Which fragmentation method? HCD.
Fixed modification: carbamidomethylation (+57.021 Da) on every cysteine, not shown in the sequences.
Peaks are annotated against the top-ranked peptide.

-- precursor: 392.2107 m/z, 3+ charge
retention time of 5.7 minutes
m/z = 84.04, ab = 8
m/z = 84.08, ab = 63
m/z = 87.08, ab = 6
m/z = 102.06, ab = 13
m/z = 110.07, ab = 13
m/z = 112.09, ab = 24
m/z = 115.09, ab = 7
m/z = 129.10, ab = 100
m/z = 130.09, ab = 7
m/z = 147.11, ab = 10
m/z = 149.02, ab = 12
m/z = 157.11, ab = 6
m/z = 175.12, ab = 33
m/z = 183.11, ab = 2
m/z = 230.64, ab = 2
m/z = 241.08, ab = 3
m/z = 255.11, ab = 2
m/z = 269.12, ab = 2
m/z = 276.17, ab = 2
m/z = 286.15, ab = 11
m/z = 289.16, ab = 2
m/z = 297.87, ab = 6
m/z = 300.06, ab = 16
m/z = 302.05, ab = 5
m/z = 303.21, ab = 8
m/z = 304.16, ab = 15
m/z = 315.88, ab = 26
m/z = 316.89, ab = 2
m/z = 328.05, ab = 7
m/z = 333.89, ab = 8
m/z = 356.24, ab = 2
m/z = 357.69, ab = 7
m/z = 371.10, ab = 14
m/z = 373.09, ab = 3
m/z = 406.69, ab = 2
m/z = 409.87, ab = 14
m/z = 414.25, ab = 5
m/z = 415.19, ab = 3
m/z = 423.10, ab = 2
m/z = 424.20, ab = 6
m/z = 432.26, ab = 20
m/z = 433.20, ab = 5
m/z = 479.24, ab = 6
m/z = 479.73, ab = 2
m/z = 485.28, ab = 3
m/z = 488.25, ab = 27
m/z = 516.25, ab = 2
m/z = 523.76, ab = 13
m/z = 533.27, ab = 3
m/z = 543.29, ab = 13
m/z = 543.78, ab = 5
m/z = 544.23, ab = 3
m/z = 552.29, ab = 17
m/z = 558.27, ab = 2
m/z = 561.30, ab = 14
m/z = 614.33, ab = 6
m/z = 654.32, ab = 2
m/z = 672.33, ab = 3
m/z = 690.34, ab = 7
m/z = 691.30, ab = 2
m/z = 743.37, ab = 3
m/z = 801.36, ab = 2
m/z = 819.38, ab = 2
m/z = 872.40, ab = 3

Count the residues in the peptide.
Number of residues: 9.

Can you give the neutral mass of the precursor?
1173.610 Da; that is (m/z − 1.00728) times 3.

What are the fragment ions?
ion	m/z
y1	175.12
y2	303.21
y3	432.26
y4	561.30
y5	690.34
y6	819.38
y7^2	488.25
y8^2	552.29
b3	356.24
b4	485.28
b5	614.33
b6	743.37
b7	872.40
y1-H2O	157.11
y3-H2O	414.25
y4-H2O	543.29
y5-H2O	672.33
y6-H2O	801.36
y7-H2O^2	479.24
y7-NH3^2	479.73
y8-NH3^2	543.78
b2-NH3	183.11
internal REE	415.19
internal REEE	544.23
immonium E-H2O	84.04
immonium K-NH3	84.08
immonium E	102.06
immonium R-NH3	112.09

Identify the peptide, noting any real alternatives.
{"AKREEEEKR": 0.99}

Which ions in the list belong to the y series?
y1, y2, y3, y4, y5, y6, y7 and y8.